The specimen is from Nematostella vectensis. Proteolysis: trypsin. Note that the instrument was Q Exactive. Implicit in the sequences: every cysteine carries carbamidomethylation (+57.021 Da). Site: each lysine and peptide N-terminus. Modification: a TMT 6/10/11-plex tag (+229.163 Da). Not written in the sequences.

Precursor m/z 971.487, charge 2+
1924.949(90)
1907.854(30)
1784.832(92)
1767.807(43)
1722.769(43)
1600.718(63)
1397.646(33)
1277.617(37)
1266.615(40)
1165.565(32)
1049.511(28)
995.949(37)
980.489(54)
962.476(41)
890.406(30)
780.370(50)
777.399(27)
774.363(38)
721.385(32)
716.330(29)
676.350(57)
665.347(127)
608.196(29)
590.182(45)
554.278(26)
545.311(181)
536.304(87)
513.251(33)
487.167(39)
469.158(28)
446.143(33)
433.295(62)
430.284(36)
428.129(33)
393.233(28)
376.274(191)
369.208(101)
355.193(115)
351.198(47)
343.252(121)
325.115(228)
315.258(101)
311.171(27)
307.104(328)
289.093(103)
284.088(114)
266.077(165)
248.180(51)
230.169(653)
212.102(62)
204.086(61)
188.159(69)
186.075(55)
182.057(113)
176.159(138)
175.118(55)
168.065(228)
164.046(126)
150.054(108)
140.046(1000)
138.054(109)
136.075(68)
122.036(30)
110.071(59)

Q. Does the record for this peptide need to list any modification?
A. No, none.

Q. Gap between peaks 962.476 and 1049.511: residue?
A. The observed gap, 87.035, agrees with the residue mass of serine (S), 87.032.

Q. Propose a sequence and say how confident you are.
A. ISDMTGQSLDECK
Confidence: very strong, 99%

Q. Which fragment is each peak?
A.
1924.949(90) ?
1907.854(30) ?
1784.832(92) ?
1767.807(43) ?
1722.769(43) ?
1600.718(63) ?
1397.646(33) y10
1277.617(37) b10
1266.615(40) y9
1165.565(32) y8
1049.511(28) b8
995.949(37) ?
980.489(54) y6
962.476(41) b7
890.406(30) ?
780.370(50) y4
777.399(27) b5
774.363(38) ?
721.385(32) ?
716.330(29) ?
676.350(57) b4
665.347(127) y3
608.196(29) ?
590.182(45) ?
554.278(26) ?
545.311(181) b3
536.304(87) y2
513.251(33) ?
487.167(39) ?
469.158(28) ?
446.143(33) ?
433.295(62) ?
430.284(36) b2
428.129(33) ?
393.233(28) ?
376.274(191) y1
369.208(101) ?
355.193(115) ?
351.198(47) ?
343.252(121) b1
325.115(228) ?
315.258(101) a1
311.171(27) ?
307.104(328) ?
289.093(103) ?
284.088(114) ?
266.077(165) ?
248.180(51) ?
230.169(653) tag ion
212.102(62) ?
204.086(61) ?
188.159(69) ?
186.075(55) ?
182.057(113) ?
176.159(138) ?
175.118(55) ?
168.065(228) ?
164.046(126) ?
150.054(108) ?
140.046(1000) ?
138.054(109) ?
136.075(68) ?
122.036(30) ?
110.071(59) ?

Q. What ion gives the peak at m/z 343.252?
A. m/z: 343.252 | Ion: b1 | Description: the first residue (I), charge 1+